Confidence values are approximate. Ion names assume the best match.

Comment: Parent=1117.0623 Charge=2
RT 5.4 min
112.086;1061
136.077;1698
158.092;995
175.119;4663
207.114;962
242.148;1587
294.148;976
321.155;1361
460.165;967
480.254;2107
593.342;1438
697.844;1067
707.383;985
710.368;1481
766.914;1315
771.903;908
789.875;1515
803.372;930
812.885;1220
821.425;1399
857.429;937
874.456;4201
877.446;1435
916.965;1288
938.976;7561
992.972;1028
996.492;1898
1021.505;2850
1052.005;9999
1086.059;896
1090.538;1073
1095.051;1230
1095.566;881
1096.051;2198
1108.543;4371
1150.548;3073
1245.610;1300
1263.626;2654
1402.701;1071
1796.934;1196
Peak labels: 112.086 [immonium R-NH3], 136.077 [immonium Y], 158.092 [y1-NH3], 175.119 [y1], 242.148 [b2], 321.155 [y2-NH3], 460.165 [DETN internal], 480.254 [y4], 593.342 [y5], 697.844 [b12-H2O^2], 707.383 [y6], 710.368 [y12^2], 766.914 [y13^2], 821.425 [y7], 874.456 [y15^2], 877.446 [b15^2], 938.976 [y16^2], 996.492 [y17^2], 1021.505 [y9], 1052.005 [y18-NH3^2], 1108.543 [prec-NH3^2], 1150.548 [y10], 1245.610 [y11-H2O], 1263.626 [y11], 1402.701 [y12-NH3]
Top hit: LQDETNLRLEAENNLAAYR, 99%
Modifications: none; Formula: C94H153N29O34; Monoisotopic mass: 2232.1135 Da; Mass error: -1.5 ppm; Explained intensity: 78%; Bonds covered: 13 of 18; Protein: Glial fibrillary acidic protein (GFAP, P14136); Residues whose order the peaks leave open: L1-Q2, T5-N6, A11-E12, A16-Y18

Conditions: Species of origin: Homo sapiens. Sample details: run type: fraction series; material: spinal cord tissue; extract: high-pH reversed-phase peptide fraction; fraction: 54. Protein cleavage by trypsin. The mass spectrometer used was Orbitrap Astral, with HCD as the fragmentation method.